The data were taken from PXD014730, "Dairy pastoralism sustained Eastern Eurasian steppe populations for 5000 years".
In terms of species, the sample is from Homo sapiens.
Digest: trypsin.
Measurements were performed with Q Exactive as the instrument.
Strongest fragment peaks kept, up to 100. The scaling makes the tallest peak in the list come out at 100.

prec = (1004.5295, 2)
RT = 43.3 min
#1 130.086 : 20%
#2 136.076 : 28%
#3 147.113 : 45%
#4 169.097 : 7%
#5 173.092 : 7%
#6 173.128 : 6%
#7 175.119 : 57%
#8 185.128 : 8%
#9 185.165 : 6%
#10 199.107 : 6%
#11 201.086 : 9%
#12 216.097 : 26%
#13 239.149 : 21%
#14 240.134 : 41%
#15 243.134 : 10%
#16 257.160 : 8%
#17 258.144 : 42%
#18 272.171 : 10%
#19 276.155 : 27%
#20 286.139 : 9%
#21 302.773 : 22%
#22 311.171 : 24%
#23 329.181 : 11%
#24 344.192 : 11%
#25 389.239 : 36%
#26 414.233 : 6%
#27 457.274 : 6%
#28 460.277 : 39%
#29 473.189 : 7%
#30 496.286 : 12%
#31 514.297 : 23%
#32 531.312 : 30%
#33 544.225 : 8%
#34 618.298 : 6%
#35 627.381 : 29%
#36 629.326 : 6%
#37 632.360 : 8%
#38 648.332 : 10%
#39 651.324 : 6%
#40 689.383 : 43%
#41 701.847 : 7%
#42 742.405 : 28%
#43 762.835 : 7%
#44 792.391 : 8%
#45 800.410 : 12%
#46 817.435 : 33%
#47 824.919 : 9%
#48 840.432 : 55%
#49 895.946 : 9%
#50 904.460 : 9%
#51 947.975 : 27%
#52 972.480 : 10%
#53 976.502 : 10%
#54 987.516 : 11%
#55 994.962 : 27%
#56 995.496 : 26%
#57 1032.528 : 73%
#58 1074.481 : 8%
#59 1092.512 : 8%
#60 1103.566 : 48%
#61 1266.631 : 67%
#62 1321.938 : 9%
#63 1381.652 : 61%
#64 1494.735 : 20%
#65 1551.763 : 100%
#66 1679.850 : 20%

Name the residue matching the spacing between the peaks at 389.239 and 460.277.
Peak-to-peak difference 71.038; matches alanine (A), residue mass 71.037.

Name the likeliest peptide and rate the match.
ISQKGLDYASQQGTAALQ(deam)K 99%

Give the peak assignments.
130.086	y(1)-NH3
136.076	immonium Y
147.113	y(1)
173.092	TA internal
173.128	a(2)
185.128	AL internal
216.097	SQ internal
243.134	LQ(deam) internal
257.160	QK internal
258.144	y(2)-H2O
276.155	y(2)
286.139	GLD internal
311.171	b(3)-H2O
329.181	b(3)
344.192	SQK internal
389.239	y(3)
414.233	KGLD internal
457.274	b(4)
460.277	y(4)
496.286	b(5)-H2O
514.297	b(5)
531.312	y(5)
627.381	b(6)
632.360	y(6)
651.324	b(12)-H2O++
689.383	y(7)
742.405	b(7)
800.410	y(8)-NH3
817.435	y(8)
840.432	y(16)++
895.946	y(17)-NH3++
904.460	y(17)++
947.975	y(18)++
976.502	b(9)
1032.528	y(10)
1103.566	y(11)
1266.631	y(12)
1381.652	y(13)
1494.735	y(14)
1551.763	y(15)
1679.850	y(16)

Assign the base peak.
The m/z 1551.763 peak is y(15), meaning the last 15 residues (GLDYASQQGTAALQK), charge 1+.

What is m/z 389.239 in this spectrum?
m/z 389.239: y(3), the last 3 residues (LQK), charge 1+.

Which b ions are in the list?
b3, b4, b5, b6, b7 and b9.